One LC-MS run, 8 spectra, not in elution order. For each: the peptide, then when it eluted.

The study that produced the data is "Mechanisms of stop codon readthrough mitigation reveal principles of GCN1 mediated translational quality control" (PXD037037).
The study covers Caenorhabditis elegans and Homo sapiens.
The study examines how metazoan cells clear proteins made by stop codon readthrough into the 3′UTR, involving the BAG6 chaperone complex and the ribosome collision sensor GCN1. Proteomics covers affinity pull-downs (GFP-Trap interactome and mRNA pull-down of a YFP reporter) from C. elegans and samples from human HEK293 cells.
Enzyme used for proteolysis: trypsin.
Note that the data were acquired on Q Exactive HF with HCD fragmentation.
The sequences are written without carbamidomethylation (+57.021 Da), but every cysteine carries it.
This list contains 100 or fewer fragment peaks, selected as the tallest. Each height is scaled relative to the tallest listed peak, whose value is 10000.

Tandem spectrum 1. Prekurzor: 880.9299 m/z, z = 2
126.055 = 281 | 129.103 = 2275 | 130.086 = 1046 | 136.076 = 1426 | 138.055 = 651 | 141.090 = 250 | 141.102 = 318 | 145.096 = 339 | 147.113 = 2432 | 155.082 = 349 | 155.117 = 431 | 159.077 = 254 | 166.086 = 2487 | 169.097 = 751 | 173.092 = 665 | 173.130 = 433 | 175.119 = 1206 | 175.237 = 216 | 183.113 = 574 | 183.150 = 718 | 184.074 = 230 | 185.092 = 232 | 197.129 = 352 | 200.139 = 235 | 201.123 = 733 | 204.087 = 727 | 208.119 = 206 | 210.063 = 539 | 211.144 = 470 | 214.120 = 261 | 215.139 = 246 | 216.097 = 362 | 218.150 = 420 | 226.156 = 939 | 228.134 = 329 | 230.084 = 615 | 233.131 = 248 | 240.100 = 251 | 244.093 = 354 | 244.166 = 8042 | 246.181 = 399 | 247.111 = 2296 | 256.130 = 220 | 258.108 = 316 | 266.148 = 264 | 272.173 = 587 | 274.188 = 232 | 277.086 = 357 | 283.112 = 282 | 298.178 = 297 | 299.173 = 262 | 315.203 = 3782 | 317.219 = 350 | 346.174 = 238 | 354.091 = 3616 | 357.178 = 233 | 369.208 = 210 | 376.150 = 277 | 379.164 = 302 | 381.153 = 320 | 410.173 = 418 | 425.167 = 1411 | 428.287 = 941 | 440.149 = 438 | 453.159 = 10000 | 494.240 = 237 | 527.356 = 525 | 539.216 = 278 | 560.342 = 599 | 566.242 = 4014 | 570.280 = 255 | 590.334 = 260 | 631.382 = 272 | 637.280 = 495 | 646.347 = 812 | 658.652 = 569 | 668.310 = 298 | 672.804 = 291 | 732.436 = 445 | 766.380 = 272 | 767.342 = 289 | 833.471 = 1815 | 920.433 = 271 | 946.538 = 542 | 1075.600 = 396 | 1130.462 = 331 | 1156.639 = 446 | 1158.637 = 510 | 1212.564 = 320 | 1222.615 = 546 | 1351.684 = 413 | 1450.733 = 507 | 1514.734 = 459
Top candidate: VM(ox)YEM(ox)EITTATNVVK
Conf.: very high, 99%
Identified fragments: 147.113 -> y1, 246.181 -> y2, 560.342 -> y5, 631.382 -> y6, 732.436 -> y7, 833.471 -> y8, 946.538 -> y9, 1075.600 -> y10, 1222.615 -> y11, 1351.684 -> y12, 1514.734 -> y13, 247.111 -> b2, 410.173 -> b3, 539.216 -> b4, 1130.462 -> b9, 129.103 -> y1-18, 130.086 -> y1-17, 1158.637 -> y11-64, 1450.733 -> y13-64, 183.113 -> b2-64, 346.174 -> b3-64, 136.076 -> imm Y
Elution time: 100.7 minutes

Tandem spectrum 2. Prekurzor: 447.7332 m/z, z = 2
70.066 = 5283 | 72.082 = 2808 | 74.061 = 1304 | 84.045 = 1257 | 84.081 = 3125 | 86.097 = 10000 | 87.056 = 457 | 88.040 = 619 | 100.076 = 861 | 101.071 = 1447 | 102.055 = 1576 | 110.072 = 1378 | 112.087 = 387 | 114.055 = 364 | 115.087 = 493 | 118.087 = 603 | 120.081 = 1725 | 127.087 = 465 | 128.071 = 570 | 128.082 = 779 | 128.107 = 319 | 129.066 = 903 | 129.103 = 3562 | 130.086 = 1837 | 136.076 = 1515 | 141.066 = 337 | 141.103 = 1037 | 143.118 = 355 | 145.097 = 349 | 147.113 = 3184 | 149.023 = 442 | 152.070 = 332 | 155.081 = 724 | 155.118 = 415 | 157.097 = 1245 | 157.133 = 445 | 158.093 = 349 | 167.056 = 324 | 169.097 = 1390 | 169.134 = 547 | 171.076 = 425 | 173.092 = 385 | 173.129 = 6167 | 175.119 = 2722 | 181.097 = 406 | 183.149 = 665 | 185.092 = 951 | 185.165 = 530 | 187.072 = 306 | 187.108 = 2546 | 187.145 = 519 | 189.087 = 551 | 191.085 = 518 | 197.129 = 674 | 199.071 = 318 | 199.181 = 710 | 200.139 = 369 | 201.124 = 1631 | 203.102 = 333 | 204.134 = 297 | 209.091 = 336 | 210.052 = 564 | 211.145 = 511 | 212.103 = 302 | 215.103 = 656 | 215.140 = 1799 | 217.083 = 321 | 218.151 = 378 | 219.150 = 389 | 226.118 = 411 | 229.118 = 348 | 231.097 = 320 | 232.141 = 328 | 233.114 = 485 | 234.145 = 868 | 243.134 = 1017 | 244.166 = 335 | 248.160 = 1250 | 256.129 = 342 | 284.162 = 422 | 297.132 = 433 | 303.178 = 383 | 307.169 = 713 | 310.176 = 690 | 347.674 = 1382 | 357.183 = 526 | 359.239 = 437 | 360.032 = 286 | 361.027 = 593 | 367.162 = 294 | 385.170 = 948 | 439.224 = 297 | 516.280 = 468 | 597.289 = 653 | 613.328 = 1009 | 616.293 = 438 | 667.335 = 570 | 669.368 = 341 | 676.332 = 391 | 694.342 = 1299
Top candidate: TVPGTEYK
Conf.: very high, 98%
Identified fragments: 147.113 -> y1, 310.176 -> y2, 439.224 -> y3, 597.289 -> y5, 694.342 -> y6, 347.674 -> y6(2+), 201.124 -> b2, 129.103 -> y1-18, 130.086 -> y1-17, 676.332 -> y6-18, 74.061 -> a1, 173.129 -> a2, 256.129 -> internal PGT, 385.170 -> internal PGTE, 70.066 -> imm P, 72.082 -> imm V, 84.045 -> imm E-18, 84.081 -> imm K-17, 102.055 -> imm E, 136.076 -> imm Y
Elution time: 30.3 minutes

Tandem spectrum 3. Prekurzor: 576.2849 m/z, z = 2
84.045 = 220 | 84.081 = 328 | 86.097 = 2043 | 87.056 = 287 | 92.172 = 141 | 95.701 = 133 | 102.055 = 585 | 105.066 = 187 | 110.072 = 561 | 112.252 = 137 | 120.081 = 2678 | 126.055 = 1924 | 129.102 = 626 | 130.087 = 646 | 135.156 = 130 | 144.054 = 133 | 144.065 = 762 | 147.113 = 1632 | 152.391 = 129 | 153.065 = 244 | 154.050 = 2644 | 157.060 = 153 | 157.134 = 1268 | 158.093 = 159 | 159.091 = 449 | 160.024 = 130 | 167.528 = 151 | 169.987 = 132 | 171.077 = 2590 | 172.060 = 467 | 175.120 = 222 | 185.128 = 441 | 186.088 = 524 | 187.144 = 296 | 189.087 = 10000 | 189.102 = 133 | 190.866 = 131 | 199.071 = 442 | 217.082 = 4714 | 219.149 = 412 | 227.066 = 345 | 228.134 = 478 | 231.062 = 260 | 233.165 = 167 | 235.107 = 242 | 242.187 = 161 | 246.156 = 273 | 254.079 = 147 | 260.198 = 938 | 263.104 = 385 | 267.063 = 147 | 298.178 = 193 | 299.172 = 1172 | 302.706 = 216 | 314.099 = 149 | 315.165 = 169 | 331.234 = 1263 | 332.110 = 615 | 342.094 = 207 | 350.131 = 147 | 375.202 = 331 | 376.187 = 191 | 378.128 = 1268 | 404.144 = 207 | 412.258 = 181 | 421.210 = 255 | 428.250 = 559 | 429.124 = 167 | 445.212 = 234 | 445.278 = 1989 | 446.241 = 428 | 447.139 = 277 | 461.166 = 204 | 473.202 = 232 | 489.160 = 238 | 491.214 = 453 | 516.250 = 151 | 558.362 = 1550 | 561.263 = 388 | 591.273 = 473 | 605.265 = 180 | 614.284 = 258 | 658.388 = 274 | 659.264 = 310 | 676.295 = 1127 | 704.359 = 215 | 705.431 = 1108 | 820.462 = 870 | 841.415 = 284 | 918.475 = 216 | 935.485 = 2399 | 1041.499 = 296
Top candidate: SEDDFLNALK
Conf.: very high, 99%
Identified fragments: 147.113 -> y1, 260.198 -> y2, 331.234 -> y3, 445.278 -> y4, 558.362 -> y5, 705.431 -> y6, 820.462 -> y7, 935.485 -> y8, 217.082 -> b2, 332.110 -> b3, 447.139 -> b4, 129.102 -> y1-18, 130.087 -> y1-17, 242.187 -> y2-18, 428.250 -> y4-17, 199.071 -> b2-18, 314.099 -> b3-18, 429.124 -> b4-18, 189.087 -> a2, 158.093 -> internal NA-28, 186.088 -> internal NA, 228.134 -> internal LN, 231.062 -> internal DD, 235.107 -> internal DF-28, 263.104 -> internal DF, 299.172 -> internal LNA, 376.187 -> internal DFL, 378.128 -> internal DDF, 412.258 -> internal LNAL, 446.241 -> internal FLNA, 491.214 -> internal DDFL, 84.045 -> imm E-18, 84.081 -> imm K-17, 86.097 -> imm L/I, 87.056 -> imm N, 102.055 -> imm E, 120.081 -> imm F
Probably co-isolated: ALTTIWAEHLSEEAR (3+, m/z 576.30): 175.120 -> y1, 185.128 -> b2, 246.156 -> y2, 375.202 -> y3, 591.273 -> y5, 704.359 -> y6, 841.415 -> y7, 1041.499 -> y9
Elution time: 116.1 minutes

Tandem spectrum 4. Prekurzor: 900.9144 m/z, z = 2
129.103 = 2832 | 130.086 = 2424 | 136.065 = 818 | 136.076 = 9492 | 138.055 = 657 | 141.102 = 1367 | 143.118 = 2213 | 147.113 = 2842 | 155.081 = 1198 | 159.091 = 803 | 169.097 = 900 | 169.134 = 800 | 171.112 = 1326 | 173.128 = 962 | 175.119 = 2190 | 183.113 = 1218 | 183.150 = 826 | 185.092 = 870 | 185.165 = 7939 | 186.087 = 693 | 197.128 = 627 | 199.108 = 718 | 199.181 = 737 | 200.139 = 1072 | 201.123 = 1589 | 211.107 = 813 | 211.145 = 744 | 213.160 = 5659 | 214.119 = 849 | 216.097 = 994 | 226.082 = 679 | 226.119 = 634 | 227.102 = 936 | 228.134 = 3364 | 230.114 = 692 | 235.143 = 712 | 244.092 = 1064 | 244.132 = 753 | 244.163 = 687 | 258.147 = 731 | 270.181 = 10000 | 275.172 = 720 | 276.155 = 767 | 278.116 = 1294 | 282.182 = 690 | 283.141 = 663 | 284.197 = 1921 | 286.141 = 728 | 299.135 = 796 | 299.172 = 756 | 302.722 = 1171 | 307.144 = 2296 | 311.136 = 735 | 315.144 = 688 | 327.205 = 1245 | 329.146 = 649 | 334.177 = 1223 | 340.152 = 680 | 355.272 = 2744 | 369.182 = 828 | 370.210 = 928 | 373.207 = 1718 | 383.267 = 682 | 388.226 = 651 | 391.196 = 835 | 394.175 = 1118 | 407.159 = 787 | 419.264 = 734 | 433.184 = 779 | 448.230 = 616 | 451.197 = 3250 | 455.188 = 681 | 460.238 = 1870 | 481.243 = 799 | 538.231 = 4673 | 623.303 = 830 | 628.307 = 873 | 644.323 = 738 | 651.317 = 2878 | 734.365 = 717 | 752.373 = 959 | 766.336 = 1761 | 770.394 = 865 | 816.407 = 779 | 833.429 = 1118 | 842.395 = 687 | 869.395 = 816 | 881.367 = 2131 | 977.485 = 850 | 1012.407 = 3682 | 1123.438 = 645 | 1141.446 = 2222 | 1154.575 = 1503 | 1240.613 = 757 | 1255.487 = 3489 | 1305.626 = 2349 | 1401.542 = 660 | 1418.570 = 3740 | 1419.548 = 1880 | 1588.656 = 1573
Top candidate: VLGLYNEMDDLSGSCK
Conf.: very high, 99%
Identified fragments: 147.113 -> y1, 307.144 -> y2, 394.175 -> y3, 451.197 -> y4, 538.231 -> y5, 651.317 -> y6, 766.336 -> y7, 881.367 -> y8, 1012.407 -> y9, 1141.446 -> y10, 1255.487 -> y11, 1418.570 -> y12, 1588.656 -> y14, 213.160 -> b2, 270.181 -> b3, 383.267 -> b4, 129.103 -> y1-18, 130.086 -> y1-17, 433.184 -> y4-18, 1123.438 -> y10-18, 1401.542 -> y12-17, 185.165 -> a2, 355.272 -> a4, 143.118 -> internal LG-28, 171.112 -> internal LG, 173.128 -> internal LS-28, 183.113 -> internal LS-18, 201.123 -> internal LS, 216.097 -> internal NE-28, 226.082 -> internal NE-18, 244.092 -> internal NE, 258.147 -> internal LSG, 278.116 -> internal YN, 284.197 -> internal LGL, 334.177 -> internal GLY, 391.196 -> internal LYN, 407.159 -> internal YNE, 136.076 -> imm Y
Elution time: 124.9 minutes

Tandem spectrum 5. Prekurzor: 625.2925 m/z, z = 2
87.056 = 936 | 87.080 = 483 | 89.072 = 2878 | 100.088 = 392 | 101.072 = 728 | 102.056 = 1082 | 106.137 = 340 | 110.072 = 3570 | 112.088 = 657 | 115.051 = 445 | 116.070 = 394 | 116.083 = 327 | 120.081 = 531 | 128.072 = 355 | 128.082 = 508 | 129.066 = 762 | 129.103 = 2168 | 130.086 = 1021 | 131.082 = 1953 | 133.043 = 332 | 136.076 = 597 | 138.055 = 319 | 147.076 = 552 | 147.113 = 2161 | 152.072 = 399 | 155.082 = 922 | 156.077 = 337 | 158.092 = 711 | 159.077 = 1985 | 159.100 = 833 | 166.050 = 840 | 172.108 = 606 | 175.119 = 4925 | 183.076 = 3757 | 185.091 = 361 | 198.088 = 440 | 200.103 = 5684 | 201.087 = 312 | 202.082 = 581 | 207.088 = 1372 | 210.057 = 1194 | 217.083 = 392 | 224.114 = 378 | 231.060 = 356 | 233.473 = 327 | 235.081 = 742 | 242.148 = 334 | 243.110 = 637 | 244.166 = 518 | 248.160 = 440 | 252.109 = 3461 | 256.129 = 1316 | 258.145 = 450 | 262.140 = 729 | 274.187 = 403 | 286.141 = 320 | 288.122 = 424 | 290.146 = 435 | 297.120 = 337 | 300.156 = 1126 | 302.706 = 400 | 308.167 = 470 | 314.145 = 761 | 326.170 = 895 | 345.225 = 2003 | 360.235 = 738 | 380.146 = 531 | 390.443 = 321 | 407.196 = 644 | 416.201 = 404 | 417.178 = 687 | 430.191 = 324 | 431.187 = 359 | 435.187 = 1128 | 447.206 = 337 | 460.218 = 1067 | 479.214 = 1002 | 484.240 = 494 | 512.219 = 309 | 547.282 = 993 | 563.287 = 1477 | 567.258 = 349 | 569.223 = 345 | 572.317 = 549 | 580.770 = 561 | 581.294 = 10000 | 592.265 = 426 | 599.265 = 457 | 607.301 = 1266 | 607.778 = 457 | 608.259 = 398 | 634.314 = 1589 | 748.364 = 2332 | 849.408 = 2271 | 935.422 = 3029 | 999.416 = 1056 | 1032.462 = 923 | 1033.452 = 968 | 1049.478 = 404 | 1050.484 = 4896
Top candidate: AQNSTNSSDAVR
Conf.: very high, 99%
Identified fragments: 175.119 -> y1, 274.187 -> y2, 345.225 -> y3, 547.282 -> y5, 634.314 -> y6, 748.364 -> y7, 849.408 -> y8, 1050.484 -> y10, 200.103 -> b2, 314.145 -> b3, 158.092 -> y1-17, 416.201 -> y8-18(2+), 1032.462 -> y10-18, 1033.452 -> y10-17, 580.770 -> y11-18(2+), 183.076 -> b2-17, 297.120 -> b3-17, 172.108 -> a2, 286.141 -> internal DAV, 431.187 -> internal QNST, 87.056 -> imm N, 101.072 -> imm Q, 112.088 -> imm R-17
Elution time: 11.9 minutes

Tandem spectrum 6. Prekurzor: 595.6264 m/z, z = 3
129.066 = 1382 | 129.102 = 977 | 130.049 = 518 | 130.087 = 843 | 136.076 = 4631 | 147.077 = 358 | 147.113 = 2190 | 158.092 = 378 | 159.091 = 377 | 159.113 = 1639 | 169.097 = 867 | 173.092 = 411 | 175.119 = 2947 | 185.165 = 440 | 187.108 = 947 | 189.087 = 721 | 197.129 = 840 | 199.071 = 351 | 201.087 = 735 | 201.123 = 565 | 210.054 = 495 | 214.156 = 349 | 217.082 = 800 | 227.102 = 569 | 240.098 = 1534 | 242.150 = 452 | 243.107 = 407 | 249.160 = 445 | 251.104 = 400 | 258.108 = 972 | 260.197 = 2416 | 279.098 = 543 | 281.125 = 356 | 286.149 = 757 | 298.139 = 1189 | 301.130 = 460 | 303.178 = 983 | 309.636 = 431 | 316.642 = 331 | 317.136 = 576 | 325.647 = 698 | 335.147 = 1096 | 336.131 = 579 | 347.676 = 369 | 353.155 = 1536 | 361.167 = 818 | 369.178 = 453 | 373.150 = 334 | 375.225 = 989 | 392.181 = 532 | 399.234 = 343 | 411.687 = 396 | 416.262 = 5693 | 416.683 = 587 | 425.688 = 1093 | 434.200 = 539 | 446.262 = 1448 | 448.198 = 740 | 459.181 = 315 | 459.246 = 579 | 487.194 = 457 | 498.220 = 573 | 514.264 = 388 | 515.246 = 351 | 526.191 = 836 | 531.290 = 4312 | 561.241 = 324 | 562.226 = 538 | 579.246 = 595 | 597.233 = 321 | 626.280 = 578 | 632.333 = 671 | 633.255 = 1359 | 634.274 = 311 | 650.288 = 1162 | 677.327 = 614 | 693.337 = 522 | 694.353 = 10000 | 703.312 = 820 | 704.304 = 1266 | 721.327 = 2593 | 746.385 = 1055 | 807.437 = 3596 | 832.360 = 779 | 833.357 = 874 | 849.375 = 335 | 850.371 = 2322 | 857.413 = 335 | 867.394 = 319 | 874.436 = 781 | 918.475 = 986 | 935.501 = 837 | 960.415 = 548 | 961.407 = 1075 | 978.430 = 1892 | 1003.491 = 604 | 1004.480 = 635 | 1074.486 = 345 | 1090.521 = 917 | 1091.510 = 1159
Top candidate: QSHPEAAEQIYDLQR
Conf.: very high, 99%
Identified fragments: 175.119 -> y1, 303.178 -> y2, 416.262 -> y3, 531.290 -> y4, 694.353 -> y5, 347.676 -> y5(2+), 807.437 -> y6, 935.501 -> y7, 353.155 -> b3, 579.246 -> b5, 650.288 -> b6, 325.647 -> b6(2+), 721.327 -> b7, 361.167 -> b7(2+), 850.371 -> b8, 425.688 -> b8(2+), 978.430 -> b9, 1091.510 -> b10, 158.092 -> y1-17, 286.149 -> y2-17, 399.234 -> y3-17, 514.264 -> y4-17, 677.327 -> y5-17, 918.475 -> y7-17, 459.246 -> y7-18(2+), 199.071 -> b2-17, 335.147 -> b3-18, 336.131 -> b3-17, 561.241 -> b5-18, 562.226 -> b5-17, 281.125 -> b5-18(2+), 316.642 -> b6-18(2+), 317.136 -> b6-17(2+), 703.312 -> b7-18, 704.304 -> b7-17, 832.360 -> b8-18, 416.683 -> b8-18(2+), 960.415 -> b9-18, 961.407 -> b9-17, 1074.486 -> b10-17, 693.337 -> a7, 173.092 -> internal EA-28, 201.087 -> internal EA, 214.156 -> internal QI-28, 227.102 -> internal PE, 240.098 -> internal EQ-18, 242.150 -> internal QI, 251.104 -> internal YD-28, 258.108 -> internal EQ, 279.098 -> internal YD, 298.139 -> internal PEA, 369.178 -> internal PEAA, 392.181 -> internal IYD, 498.220 -> internal PEAAE, 626.280 -> internal PEAAEQ, 136.076 -> imm Y
Elution time: 72.6 minutes

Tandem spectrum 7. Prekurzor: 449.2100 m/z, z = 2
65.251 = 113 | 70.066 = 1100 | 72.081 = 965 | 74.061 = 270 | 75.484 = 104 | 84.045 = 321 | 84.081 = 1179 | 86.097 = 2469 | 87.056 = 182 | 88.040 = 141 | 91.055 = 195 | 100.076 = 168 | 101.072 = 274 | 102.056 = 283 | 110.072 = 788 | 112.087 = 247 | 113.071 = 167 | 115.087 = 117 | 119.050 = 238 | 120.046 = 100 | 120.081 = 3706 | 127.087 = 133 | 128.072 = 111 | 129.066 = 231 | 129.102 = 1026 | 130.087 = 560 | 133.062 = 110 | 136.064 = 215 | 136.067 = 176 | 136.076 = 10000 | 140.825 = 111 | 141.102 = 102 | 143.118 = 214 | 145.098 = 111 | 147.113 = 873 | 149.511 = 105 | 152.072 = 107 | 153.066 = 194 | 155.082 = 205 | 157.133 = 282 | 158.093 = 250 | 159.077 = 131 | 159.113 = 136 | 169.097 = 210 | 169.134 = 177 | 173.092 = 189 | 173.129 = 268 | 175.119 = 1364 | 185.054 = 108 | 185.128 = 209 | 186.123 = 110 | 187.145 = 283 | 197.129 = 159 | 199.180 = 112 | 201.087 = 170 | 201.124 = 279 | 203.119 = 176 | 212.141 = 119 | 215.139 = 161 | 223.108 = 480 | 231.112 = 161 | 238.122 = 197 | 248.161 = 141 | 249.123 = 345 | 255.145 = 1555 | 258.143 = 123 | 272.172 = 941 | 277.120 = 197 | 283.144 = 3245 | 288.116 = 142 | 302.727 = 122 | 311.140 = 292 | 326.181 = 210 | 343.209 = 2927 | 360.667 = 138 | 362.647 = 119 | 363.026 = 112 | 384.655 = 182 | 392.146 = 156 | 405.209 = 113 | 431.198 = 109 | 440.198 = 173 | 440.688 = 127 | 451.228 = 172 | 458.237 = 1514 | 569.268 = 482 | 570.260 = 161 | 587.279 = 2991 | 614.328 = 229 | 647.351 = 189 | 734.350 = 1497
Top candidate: YFEDAPR
Conf.: very high, 99%
Identified fragments: 175.119 -> y1, 272.172 -> y2, 343.209 -> y3, 458.237 -> y4, 587.279 -> y5, 734.350 -> y6, 311.140 -> b2, 158.093 -> y1-17, 255.145 -> y2-17, 326.181 -> y3-17, 569.268 -> y5-18, 283.144 -> a2, 141.102 -> internal AP-28, 169.097 -> internal AP, 249.123 -> internal FE-28, 277.120 -> internal FE, 392.146 -> internal FED, 70.066 -> imm P, 84.045 -> imm E-18, 88.040 -> imm D, 102.056 -> imm E, 112.087 -> imm R-17, 120.081 -> imm F, 136.076 -> imm Y
Elution time: 44.4 minutes

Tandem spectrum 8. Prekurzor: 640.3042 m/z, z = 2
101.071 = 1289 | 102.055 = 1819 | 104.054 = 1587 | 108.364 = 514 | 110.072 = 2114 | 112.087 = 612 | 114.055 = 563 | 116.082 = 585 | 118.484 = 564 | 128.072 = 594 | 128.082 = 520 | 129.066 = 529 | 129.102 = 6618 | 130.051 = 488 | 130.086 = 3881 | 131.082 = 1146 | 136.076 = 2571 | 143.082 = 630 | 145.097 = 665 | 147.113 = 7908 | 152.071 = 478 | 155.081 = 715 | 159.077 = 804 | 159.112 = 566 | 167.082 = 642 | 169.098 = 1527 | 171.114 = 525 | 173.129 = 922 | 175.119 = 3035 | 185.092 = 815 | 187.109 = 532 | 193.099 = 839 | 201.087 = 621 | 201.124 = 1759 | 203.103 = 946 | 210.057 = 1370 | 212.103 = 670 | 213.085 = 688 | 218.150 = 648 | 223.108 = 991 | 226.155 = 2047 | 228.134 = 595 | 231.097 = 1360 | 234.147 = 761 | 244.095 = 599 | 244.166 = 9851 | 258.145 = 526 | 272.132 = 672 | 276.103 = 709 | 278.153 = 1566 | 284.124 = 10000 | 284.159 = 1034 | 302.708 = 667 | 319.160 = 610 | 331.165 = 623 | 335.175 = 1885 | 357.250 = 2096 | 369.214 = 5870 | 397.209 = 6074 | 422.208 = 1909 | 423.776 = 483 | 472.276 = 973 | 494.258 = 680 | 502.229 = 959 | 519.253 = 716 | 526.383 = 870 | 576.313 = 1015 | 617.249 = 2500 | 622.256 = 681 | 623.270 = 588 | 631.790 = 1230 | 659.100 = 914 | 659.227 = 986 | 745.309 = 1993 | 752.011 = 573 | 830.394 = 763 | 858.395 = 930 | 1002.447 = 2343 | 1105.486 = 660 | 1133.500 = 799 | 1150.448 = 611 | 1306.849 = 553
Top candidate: RDTEDQISGMK
Conf.: very high, 99%
Identified fragments: 147.113 -> y1, 278.153 -> y2, 335.175 -> y3, 422.208 -> y4, 272.132 -> b2, 502.229 -> b4, 617.249 -> b5, 745.309 -> b6, 858.395 -> b7, 1002.447 -> b9, 1133.500 -> b10, 129.102 -> y1-18, 130.086 -> y1-17, 1105.486 -> y10-18, 631.790 -> parent-17(2+), 258.145 -> internal ISG, 276.103 -> internal SGM, 101.071 -> imm Q, 102.055 -> imm E, 104.054 -> imm M, 112.087 -> imm R-17
Elution time: 30.6 minutes